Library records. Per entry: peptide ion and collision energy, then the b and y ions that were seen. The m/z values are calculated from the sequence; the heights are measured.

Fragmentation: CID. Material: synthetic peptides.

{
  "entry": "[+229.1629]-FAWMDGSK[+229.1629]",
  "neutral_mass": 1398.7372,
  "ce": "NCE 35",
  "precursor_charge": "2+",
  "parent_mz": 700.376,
  "Mz": [520.329,880.422,766.397,952.476,635.356,1023.513,448.276,377.239,634.355,1024.476,765.396,376.276,463.308,937.444],
  "I": [100,94,29,28,26,26,25,23,23,14,13,11,3,2],
  "annotation": ["y3+","b5+","y5+","y6+","y4+","y7+","b2+","b1+","b3+","b7+","b4+","y1+","y2+","b6+"]
}

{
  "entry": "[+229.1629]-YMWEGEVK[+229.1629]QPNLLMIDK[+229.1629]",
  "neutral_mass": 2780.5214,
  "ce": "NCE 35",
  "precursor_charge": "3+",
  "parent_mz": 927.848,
  "Mz": [805.426,376.276,1024.058,896.417,1172.691,741.397,910.974,967.516,1203.634,972.074,1025.460,1195.155,1089.578,735.427,839.396,848.511,1129.635,879.042,829.507,604.387,1036.595,1146.120,524.274,393.234,491.303,710.353,1124.528,961.595,1300.750,1609.845,1075.638,853.952,586.849,650.878,1481.786,943.563,1658.008],
  "I": [100,55,52,51,51,43,41,39,37,31,31,31,30,29,24,24,24,23,21,16,16,16,14,13,12,12,11,9,8,8,6,5,4,4,4,3,1],
  "annotation": ["b9++","y1+","b13++","b5+","y8+","b8++","b11++","b12++","b16++","y13++","b6+","y16++","b14++","y4+","b4+","y5+","y15++","y11++","y10++","y3+","y14++","b15++","b2+","b1+","y2+","b3+","b7+","y6+","y9+","b9+","y7+","b10++","y8++","y9++","b8+","y12++","y10+"]
}

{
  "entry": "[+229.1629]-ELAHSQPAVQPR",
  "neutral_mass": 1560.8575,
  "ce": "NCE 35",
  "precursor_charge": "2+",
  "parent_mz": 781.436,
  "Mz": [667.389,543.334,472.297,359.213,680.393,767.425,645.854,400.230,581.825,272.172,532.290,448.245,499.299,570.336,602.333,496.772,694.380],
  "I": [100,91,62,56,53,28,25,16,16,12,12,6,6,6,6,3,3],
  "annotation": ["y6+","b3+","b2+","b1+","b4+","b5+","b10++","y3+","b9++","y2+","b8++","b6++","y4+","y5+","y11++","b7++","b11++"]
}

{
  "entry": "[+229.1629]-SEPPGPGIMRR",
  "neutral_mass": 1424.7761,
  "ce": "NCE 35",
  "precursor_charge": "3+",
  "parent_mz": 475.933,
  "Mz": [490.777,446.245,626.339,462.261,365.213,442.250,175.119,697.372,543.298,317.202,393.724,575.345,555.298,632.366,288.176,640.350,729.419,786.440,231.634,316.687,331.220,794.425,851.446,166.114,883.493],
  "I": [100,71,36,19,18,18,16,15,11,7,6,6,5,4,3,3,3,3,2,2,2,2,2,1,1],
  "annotation": ["y9++","b2+","b10++","y3+","y6++","y8++","y1+","b5+","b3+","b1+","y7++","y4+","y10++","y5+","y4++","b4+","y6+","y7+","y3++","y5++","y2+","b6+","b7+","y2++","y8+"]
}

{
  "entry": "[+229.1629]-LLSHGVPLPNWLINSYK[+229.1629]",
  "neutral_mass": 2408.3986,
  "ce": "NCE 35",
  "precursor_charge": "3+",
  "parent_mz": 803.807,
  "Mz": [836.519,740.414,778.961,853.498,835.503,1046.656,539.339,626.371,787.451,936.041,376.276,966.582,1017.572,1363.757,892.525,680.429,737.451,467.290,543.370,865.496,1152.661,738.924,1573.894,456.338,343.254,483.795,572.358,1257.752,1266.704,1556.915],
  "I": [100,53,40,39,29,28,20,19,18,18,15,14,13,13,11,7,7,5,4,4,4,3,3,2,1,1,1,1,1,1],
  "annotation": ["b6+","y4+","b12++","y5+","b13++","b8+","y2+","y3+","y11++","b15++","y1+","y6+","b16++","y9+","b14++","b4+","b5+","b7++","b3+","y13++","y7+","y10++","y11+","b2+","b1+","y6++","b9++","b10+","y8+","b12+"]
}

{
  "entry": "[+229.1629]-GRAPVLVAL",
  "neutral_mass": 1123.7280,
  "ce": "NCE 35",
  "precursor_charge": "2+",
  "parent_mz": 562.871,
  "Mz": [497.324,461.805,412.271,823.535,922.604,355.729,710.451,203.139,443.293,514.360,682.450,993.641,611.413],
  "I": [100,84,44,17,12,7,5,4,2,2,2,2,1],
  "annotation": ["b8++","b7++","b6++","b6+","b7+","b5++","b5+","y2+","b2+","y5+","y7+","b8+","y6+"]
}